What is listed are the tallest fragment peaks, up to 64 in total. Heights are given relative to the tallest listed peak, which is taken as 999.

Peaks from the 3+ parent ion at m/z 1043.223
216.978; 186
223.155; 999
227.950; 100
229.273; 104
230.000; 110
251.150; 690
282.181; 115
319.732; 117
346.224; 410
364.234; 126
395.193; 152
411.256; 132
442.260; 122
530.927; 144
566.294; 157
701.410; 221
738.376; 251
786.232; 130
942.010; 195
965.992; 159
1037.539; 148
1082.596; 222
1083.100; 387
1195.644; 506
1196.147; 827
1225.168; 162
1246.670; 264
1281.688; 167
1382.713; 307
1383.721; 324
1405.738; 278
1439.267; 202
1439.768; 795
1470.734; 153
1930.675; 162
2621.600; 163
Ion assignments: [(701.410, "y6"), (942.010, "y17++"), (1082.596, "y20++ +PAL"), (1195.644, "y22++ +PE"), (1281.688, "y24++ +AT"), (1382.713, "y26++ +SD"), (1439.267, "y27++ +L"), (251.150, "b2 +HI"), (364.234, "b3 +L"), (566.294, "b5 +SD"), (738.376, "b7 +AT"), (346.224, "b3-H2O"), (223.155, "a2"), (1037.539, "prec-NH3+++"), (282.181, "internal-PAL"), (395.193, "internal-PEPA"), (1083.100, "y20++ isotope"), (1196.147, "y22++ isotope")]
What it could be:
1. HILSDATPEPALPLGVLTSENRDVWAGLR, 90%
Modifications: none
Cleavages seen: 7 of 28
From protein: Carnitine O-palmitoyltransferase 2, mitochondrial (CPT2, A0A671UYL3)
Organism: Sparus aurata

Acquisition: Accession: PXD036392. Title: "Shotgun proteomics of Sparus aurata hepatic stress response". Sample: Sparus aurata. Sample conditions: material: liver; trial: net handling; time: 45 days. Peptides were generated by digestion with trypsin. Recorded on Q Exactive.